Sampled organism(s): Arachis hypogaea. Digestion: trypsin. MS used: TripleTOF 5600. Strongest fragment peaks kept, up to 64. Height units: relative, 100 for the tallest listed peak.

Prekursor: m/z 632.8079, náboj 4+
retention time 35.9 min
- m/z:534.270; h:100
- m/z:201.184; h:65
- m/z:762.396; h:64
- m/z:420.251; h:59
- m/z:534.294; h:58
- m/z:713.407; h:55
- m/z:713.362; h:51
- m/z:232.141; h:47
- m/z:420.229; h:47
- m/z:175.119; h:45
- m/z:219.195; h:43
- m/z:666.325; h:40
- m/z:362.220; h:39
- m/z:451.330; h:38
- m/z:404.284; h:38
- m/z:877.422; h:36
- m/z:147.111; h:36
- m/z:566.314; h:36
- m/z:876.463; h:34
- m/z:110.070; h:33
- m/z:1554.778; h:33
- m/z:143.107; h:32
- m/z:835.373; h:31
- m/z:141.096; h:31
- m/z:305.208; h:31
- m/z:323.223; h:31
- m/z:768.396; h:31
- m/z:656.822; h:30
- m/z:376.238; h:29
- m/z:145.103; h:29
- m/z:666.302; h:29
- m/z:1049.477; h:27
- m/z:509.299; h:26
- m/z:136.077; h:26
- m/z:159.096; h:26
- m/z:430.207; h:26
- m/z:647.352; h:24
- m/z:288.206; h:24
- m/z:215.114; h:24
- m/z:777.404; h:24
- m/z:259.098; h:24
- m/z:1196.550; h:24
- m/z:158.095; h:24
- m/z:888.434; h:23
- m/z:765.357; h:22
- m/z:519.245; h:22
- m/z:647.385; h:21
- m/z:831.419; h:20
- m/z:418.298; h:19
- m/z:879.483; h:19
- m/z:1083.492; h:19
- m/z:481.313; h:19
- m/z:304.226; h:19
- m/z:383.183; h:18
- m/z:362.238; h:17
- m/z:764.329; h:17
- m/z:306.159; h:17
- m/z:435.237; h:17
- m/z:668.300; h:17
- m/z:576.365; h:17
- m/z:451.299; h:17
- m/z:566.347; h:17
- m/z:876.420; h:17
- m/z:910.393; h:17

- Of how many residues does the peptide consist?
  Its length is 19 residues.

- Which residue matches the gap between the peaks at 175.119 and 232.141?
  The gap amounts to 57.022; the matching residue is glycine (G) at residue mass 57.021.

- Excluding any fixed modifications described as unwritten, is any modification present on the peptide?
  Yes: an iTRAQ 8-plex tag on the N-terminus.

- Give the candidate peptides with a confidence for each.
  1. [iTRAQ8plex]-DNIDNVQIVFREDFGTEGR | near certain

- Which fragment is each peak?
  y1 at 175.119; y2 at 232.141; y5 at 519.245; y6 at 666.325; y8 at 910.393; y11^2+ at 656.822; y12^2+ at 713.362; y13^2+ at 777.404; b1 at 420.229; b2 at 534.294; b3 at 647.352; b4 at 762.396; b5 at 876.420; y1-17 at 158.095; y2-17 at 215.114; y7-17 at 764.329; y9-17 at 1049.477; y10-17 at 1196.550; y13-18^2+ at 768.396; tag ion at 305.208